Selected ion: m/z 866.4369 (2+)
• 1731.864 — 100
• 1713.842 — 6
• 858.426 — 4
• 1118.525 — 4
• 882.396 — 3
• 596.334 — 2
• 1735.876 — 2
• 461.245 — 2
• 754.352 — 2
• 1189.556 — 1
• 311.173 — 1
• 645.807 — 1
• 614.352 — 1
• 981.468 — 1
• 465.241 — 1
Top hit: ITINTAHVEYETANR [90%]
Elemental formula: C74H118N22O26; Monoisotopic mass: 1730.8588 Da; Precursor error: +0.3 ppm; Explained intensity: 86%; Cleavages seen: 6 of 14; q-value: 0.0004; Specificity: one end was not made by the enzyme
Fragment matches:
461.245,y4
882.396,y7
981.468,y8
1118.525,y9
1189.556,y10
645.807,y11++
614.352,b6
1731.864,parent

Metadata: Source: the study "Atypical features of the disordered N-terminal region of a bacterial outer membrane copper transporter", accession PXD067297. Sampled organism(s): Caulobacter vibrioides NA1000. Caulobacter vibrioides strains with mutated or truncated PcoB (outer membrane copper transporter) and PcoA were compared by proteomics of periplasmic/outer membrane fractions. The study asks how the PcoB N-terminal domain affects PcoA and PcoB abundance and stability. Experimental condition: strain: NA1000; medium: PYE. Proteins were subjected to digestion with trypsin. Source instrument: timsTOF Pro.